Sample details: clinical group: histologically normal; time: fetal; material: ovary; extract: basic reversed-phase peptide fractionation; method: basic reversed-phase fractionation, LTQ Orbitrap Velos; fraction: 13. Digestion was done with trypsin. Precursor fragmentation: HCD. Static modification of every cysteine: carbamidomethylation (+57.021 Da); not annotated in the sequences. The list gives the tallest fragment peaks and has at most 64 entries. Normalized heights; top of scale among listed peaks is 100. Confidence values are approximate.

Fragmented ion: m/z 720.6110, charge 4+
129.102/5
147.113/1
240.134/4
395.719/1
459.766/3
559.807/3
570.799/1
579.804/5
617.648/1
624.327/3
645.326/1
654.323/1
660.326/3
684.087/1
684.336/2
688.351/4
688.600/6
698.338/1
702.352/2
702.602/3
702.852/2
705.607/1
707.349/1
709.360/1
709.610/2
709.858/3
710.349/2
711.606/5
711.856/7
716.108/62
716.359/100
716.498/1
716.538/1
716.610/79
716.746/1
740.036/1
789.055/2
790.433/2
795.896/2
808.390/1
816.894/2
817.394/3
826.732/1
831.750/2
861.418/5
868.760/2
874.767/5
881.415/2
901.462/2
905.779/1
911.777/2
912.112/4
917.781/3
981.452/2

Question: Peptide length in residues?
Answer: Residue count: 23.

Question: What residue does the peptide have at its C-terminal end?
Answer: Lysine, i.e. K.

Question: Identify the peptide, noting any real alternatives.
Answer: EKEKKEEEKMEVDEAEKKEEKEK [99%]

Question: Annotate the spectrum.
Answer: 129.102 y1-H2O, 147.113 y1, 240.134 b2-H2O, 395.719 y6++, 459.766 y7++, 559.807 y9++, 570.799 b9-H2O++, 579.804 b9++, 624.327 y10++, 645.326 b10++, 660.326 y16+++, 688.351 y22++++, 688.600 y22++++ iso1, 716.108 prec-H2O++++, 716.359 prec-NH3++++, 716.610 prec-NH3++++ iso1, 740.036 b18+++, 789.055 y19+++, 790.433 y6, 795.896 y13++, 816.894 b13++, 817.394 b13++ iso1, 831.750 y20+++, 861.418 y14++, 868.760 b21+++, 874.767 y21+++, 881.415 b14++, 901.462 b7, 911.777 b22+++, 912.112 b22+++ iso1, 981.452 b16++